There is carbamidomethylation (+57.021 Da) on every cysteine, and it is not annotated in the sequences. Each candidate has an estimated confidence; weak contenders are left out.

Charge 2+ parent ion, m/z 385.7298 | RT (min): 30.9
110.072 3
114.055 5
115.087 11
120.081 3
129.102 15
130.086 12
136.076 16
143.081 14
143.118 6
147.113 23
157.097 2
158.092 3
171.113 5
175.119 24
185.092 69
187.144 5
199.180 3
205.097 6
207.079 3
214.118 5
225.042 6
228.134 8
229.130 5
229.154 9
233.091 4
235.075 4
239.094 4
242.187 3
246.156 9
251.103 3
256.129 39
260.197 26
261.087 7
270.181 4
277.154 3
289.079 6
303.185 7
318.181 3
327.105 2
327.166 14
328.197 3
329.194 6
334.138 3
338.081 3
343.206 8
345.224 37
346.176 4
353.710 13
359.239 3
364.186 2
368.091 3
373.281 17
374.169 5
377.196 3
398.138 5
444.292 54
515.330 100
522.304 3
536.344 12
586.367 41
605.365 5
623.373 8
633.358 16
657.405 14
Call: [Acetyl]-AAAAVVAR
Reliability: very high
Modified residues: acetylation on the N-terminus | Molecular formula: C33H59N11O10 | Calculated monoisotopic mass: 769.4446 Da | Precursor mass error: +0.5 ppm | Matched intensity: 62% | From protein: 5'-nucleotidase domain-containing protein 3 (NT5DC3, Q86UY8) | Protein's organism: Homo sapiens | Precursor neutral mass: 769.445 Da | Residues whose order the peaks leave open: none
Labelled peaks: [(175.119, "y1"), (246.156, "y2"), (345.224, "y3"), (444.292, "y4"), (515.330, "y5"), (586.367, "y6"), (657.405, "y7"), (114.055, "b1"), (185.092, "b2"), (256.129, "b3"), (327.166, "b4"), (158.092, "y1-NH3"), (229.130, "y2-NH3"), (328.197, "y3-NH3"), (157.097, "a2"), (228.134, "a3"), (115.087, "internal-AA-CO"), (143.081, "internal-AA"), (143.118, "internal-AV-CO"), (171.113, "internal-AV"), (214.118, "internal-AAA"), (270.181, "internal-AVV")]

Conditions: Species of origin: Homo sapiens. Fragmented using HCD.